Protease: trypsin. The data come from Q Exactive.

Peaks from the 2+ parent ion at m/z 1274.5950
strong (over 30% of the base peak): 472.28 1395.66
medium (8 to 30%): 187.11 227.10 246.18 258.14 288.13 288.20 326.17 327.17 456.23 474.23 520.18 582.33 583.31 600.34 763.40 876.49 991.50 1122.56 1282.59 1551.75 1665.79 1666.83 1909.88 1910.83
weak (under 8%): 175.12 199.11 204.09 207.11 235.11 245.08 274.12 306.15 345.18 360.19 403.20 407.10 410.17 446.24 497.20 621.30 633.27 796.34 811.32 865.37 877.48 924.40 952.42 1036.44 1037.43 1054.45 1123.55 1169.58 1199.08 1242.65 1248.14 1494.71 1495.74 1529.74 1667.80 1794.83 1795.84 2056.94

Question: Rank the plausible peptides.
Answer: {"SVASFFDENGVLC[Carbamidomethyl]MDLYQPEVK": 0.99}

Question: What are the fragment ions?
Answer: 187.11 [b2] | 199.11 [int PE-CO] | 207.11 [int SF-CO] | 227.10 [int PE] | 235.11 [int SF] | 245.08 [int DE] | 246.18 [y2] | 258.14 [b3] | 274.12 [int LC[Carbamidomethyl]] | 288.13 [int ASF-H2O] | 306.15 [int ASF] | 326.17 [int PEV] | 327.17 [b4-H2O] | 345.18 [b4] | 407.10 [int C[Carbamidomethyl]MD] | 410.17 [int FFD] | 472.28 [y4] | 474.23 [b5-H2O] | 497.20 [int SFFD] | 582.33 [y5-H2O] | 583.31 [y5-NH3] | 600.34 [y5] | 621.30 [b6-H2O] | 763.40 [y6] | 865.37 [b8-H2O] | 876.49 [y7] | 991.50 [y8] | 1036.44 [b10-H2O] | 1037.43 [b10-NH3] | 1054.45 [b10] | 1122.56 [y9] | 1282.59 [y10] | 1395.66 [y11] | 1494.71 [y12] | 1551.75 [y13] | 1665.79 [y14] | 1794.83 [y15] | 1795.84 [y15 iso1] | 1909.88 [y16] | 2056.94 [y17]

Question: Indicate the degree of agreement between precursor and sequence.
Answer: Computed m/z 1274.5904, giving +3.6 ppm error.